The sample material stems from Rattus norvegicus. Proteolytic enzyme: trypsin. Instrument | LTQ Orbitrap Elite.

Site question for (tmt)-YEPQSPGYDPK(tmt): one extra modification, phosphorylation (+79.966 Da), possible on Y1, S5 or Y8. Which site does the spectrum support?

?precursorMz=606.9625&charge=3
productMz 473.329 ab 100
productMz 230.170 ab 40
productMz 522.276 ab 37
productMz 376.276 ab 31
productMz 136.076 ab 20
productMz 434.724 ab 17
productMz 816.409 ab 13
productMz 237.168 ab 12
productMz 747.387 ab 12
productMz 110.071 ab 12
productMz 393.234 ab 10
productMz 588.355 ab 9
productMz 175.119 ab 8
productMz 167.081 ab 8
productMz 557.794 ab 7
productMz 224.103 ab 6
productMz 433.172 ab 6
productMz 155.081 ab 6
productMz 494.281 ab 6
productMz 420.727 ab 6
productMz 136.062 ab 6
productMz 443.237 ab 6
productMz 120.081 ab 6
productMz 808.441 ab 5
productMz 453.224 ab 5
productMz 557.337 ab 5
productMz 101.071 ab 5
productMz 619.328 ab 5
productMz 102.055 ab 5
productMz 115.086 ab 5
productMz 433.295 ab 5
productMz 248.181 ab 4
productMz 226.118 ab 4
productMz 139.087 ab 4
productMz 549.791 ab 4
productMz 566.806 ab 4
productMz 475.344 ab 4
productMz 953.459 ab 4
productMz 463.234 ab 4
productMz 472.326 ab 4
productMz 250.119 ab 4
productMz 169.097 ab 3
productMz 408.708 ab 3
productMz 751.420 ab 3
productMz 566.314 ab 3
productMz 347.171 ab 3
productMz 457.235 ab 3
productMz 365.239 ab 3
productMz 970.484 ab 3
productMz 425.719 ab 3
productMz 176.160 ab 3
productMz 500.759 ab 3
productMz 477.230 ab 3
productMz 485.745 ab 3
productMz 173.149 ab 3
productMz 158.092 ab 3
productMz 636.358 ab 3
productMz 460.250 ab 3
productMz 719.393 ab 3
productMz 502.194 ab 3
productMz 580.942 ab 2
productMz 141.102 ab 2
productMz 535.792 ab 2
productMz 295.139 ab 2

The location is S5: (tmt)-YEPQS(ph)PGYDPK(tmt). A modification at S5 accounts for y4 at 751.420 and y5 at 808.441, whereas one at Y8 does not. Compatible with b1 at 393.234, b2 at 522.276 and b4 at 747.387: S5. Not compatible: Y1.

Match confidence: 0.99
What each peak is: 101.071 (immonium Q) | 102.055 (immonium E) | 136.076 (immonium Y) | 155.081 (int(PG)) | 226.118 (int(PQ)) | 230.170 (whole tag) | 237.168 (y2++) | 365.239 (a1) | 376.276 (y1) | 393.234 (b1) | 433.172 (int(PGYD)) | 473.329 (y2) | 494.281 (a2) | 522.276 (b2) | 588.355 (y3) | 619.328 (b3) | 719.393 (a4) | 747.387 (b4) | 751.420 (y4) | 808.441 (y5) | 816.409 (b5-H3PO4) | 970.484 (b7-H3PO4)